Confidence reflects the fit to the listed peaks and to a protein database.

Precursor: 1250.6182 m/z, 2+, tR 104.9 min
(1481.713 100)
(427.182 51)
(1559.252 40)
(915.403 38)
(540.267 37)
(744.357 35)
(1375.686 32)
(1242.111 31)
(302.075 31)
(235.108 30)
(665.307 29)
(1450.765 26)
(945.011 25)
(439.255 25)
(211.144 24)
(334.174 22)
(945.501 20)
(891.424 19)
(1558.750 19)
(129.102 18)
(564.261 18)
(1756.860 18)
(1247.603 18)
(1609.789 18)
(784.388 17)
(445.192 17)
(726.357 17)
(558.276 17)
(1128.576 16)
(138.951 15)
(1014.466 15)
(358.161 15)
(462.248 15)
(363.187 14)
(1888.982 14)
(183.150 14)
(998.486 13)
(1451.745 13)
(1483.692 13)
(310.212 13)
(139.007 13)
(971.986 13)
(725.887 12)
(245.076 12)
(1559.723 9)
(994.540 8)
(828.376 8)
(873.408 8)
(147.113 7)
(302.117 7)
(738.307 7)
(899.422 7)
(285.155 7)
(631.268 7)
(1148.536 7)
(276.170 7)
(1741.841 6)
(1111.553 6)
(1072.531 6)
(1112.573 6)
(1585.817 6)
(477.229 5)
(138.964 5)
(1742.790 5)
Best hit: DEISLWFKPQELVSYTSNSEK (near certain, 99%)
Chemical formula: C113H170N26O38; Theoretical neutral mass: 2499.2169 Da; Bond coverage: 15 of 20; Residues the ladder does not order: D1-E2, P9-L12, S19-E20
Fragment annotation:
147.113 y1 +K
363.187 y3 +SE
477.229 y4 +N
564.261 y5 +S
665.307 y6 +T
828.376 y7 +Y
915.403 y8 +S
1014.466 y9 +V
1481.713 y13
1609.789 y14 +K
1756.860 y15 +F
971.986 y16++ +W
1128.576 y19++ +ISL
245.076 b2 +DE
358.161 b3 +I
445.192 b4 +S
558.276 b5 +L
744.357 b6 +W
891.424 b7 +F
1585.817 b13
129.102 y1-H2O
427.182 b4-H2O
540.267 b5-H2O
873.408 b7-H2O
1242.111 prec-NH3++
276.170 int. FK
462.248 int. WFK

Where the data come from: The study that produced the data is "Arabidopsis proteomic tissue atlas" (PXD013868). Taxonomy: Arabidopsis thaliana. Recorded for this sample: strain: Columbia-0; genotype: wild type. Enzymatic digestion was performed using trypsin. MS2 spectra: HCD, acquired on Q Exactive HF.